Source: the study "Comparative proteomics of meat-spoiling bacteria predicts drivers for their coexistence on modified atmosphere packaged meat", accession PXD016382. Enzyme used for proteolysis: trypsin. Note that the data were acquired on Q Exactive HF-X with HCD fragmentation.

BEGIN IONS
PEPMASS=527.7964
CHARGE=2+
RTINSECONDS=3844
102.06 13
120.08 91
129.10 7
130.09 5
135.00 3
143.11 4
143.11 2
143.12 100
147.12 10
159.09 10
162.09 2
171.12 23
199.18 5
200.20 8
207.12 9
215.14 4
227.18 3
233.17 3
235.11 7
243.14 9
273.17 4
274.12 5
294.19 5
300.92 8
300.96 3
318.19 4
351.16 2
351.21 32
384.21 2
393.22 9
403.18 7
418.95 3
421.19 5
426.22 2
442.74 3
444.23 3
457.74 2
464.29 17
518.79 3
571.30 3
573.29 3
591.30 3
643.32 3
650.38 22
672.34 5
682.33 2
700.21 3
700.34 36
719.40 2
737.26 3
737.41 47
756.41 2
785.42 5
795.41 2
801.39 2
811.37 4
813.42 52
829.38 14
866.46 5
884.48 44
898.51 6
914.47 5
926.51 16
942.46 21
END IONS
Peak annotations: 147.12 -> y1; 294.19 -> y2; 351.21 -> y3; 464.29 -> y4; 650.38 -> y5; 737.41 -> y6; 884.48 -> y7; 442.74 -> y7 2+; 171.12 -> b2; 318.19 -> b3; 591.30 -> b5; 129.10 -> y1-H2O; 130.09 -> y1-NH3; 719.40 -> y6-H2O; 866.46 -> y7-H2O; 573.29 -> b5-H2O; 143.12 -> a2; 518.79 -> precursor-H2O 2+; 207.12 -> internal-FS-CO; 235.11 -> internal-FS; 274.12 -> internal-SW; 403.18 -> internal-FSW-H2O; 421.19 -> internal-FSW; 444.23 -> internal-SWIG; 120.08 -> F immonium; 159.09 -> W immonium
Match: GLFSWIGFK
Posterior probability: 0.99
Modifications: none
Theoretical neutral mass: 1053.5648 Da
Precursor error: +12.8 ppm
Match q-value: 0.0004
Protein: Glycosyltransferase (BTBSAS_20197, A0A1D2KT39)
Location: 181-189
Species: Brochothrix thermosphacta